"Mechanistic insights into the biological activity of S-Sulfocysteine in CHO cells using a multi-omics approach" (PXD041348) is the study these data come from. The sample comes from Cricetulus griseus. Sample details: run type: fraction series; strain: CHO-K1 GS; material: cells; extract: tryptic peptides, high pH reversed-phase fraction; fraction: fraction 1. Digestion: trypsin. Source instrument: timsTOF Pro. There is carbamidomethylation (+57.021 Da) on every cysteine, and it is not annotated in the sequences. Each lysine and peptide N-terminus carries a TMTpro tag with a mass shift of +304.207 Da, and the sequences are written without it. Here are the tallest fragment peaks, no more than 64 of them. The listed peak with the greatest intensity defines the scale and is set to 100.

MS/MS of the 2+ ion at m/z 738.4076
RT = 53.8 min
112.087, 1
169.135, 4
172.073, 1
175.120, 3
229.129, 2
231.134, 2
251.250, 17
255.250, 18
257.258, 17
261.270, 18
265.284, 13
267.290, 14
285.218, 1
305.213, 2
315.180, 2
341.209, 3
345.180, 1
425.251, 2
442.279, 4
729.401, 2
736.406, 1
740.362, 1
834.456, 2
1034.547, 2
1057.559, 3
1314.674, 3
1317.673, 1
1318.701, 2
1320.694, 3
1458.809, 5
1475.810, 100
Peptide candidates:
1. NGSTAVAEPVAR (prob. 0.90)
Modified residues: only the fixed ones; Formula: C56[13C]7H107N17[15N]2O21; Theoretical neutral mass: 1474.8064 Da; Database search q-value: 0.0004; Observed mass: 1474.801 Da
Ion assignments:
112.087, 1 <immonium R-NH3>
169.135, 4 <?>
172.073, 1 <?>
175.120, 3 <y1>
229.129, 2 <y2-NH3>
231.134, 2 <?>
251.250, 17 <?>
255.250, 18 <?>
257.258, 17 <?>
261.270, 18 <?>
265.284, 13 <?>
267.290, 14 <?>
285.218, 1 <?>
305.213, 2 <cleaved tag>
315.180, 2 <?>
341.209, 3 <?>
345.180, 1 <?>
425.251, 2 <y4-NH3>
442.279, 4 <y4>
729.401, 2 <prec-H2O^2>
736.406, 1 <?>
740.362, 1 <?>
834.456, 2 <b6>
1034.547, 2 <b8>
1057.559, 3 <y11>
1314.674, 3 <?>
1317.673, 1 <?>
1318.701, 2 <?>
1320.694, 3 <?>
1458.809, 5 <?>
1475.810, 100 <prec>